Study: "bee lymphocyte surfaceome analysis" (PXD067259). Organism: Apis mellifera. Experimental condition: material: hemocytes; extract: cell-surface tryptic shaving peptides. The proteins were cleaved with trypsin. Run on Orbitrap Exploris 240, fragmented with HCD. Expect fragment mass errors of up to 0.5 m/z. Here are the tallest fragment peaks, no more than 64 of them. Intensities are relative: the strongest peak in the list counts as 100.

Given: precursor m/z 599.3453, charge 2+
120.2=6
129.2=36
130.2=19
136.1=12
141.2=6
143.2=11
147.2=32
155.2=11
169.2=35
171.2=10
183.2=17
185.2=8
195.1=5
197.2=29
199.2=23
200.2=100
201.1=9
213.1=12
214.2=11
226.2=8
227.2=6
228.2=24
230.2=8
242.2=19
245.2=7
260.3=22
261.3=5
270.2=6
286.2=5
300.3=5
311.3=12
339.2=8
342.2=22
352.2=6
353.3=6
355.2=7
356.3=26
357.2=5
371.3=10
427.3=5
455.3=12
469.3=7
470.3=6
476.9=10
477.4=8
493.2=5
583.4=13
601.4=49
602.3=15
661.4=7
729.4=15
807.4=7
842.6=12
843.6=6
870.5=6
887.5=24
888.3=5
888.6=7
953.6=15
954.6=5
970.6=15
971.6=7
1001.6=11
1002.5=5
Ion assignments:
mz,ion
200.2,a2
601.4,y5
129.2,y1-H2O
147.2,y1
356.3,b3
228.2,b2
260.3,y2
242.2,y2-H2O
970.6,y8
953.6,y8-NH3
602.3,y5 iso1
729.4,y6
583.4,y5-H2O
842.6,y7
371.3,y3-H2O
339.2,b3-NH3
971.6,y8 iso1
469.3,b4
843.6,y7 iso1
357.2,b3 iso1
954.6,y8-NH3 iso1
Peptide: NIQLKPDEIK (prob. 99%)
PTMs: none | Chemical formula: C53H92N14O17 | Bond coverage: 6 of 9 | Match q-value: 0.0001 | From protein: Laminin subunit beta-2 (LOC726736, A0A7M7H5U2) | Residues: 1546-1555 | Species: Apis mellifera | Stretches of unproven order: N1-I2, P6-E8